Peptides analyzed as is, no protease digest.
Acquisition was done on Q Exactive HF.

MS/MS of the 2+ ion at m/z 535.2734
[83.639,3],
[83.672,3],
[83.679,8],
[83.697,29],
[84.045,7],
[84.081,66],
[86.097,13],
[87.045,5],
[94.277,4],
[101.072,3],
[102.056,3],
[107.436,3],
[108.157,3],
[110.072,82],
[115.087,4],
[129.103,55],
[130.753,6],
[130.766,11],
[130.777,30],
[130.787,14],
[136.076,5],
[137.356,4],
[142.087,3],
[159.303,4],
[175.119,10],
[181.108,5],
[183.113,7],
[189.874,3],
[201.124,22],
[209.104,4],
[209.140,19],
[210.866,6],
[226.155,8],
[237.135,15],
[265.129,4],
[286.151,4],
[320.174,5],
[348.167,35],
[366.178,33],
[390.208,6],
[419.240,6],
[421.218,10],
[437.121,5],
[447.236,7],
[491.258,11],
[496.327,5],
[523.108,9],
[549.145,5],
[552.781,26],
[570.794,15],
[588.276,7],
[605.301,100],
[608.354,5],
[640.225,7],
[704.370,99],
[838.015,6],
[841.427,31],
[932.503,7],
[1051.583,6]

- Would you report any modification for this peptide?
  None.

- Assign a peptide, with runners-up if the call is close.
  #1 EVHVNTSQR	0.99

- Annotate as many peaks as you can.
  84.045 is imm E-H2O, 101.072 is imm Q, 102.056 is a1, 110.072 is imm H, 175.119 is y1, 201.124 is a2, 209.140 is internal-VH-CO, 237.135 is internal-VH, 286.151 is y2-NH3, 348.167 is b3-H2O, 366.178 is b3, 390.208 is y3, 421.218 is y7^2+, 447.236 is b4-H2O, 491.258 is y4, 588.276 is y5-NH3, 605.301 is y5, 704.370 is y6, 841.427 is y7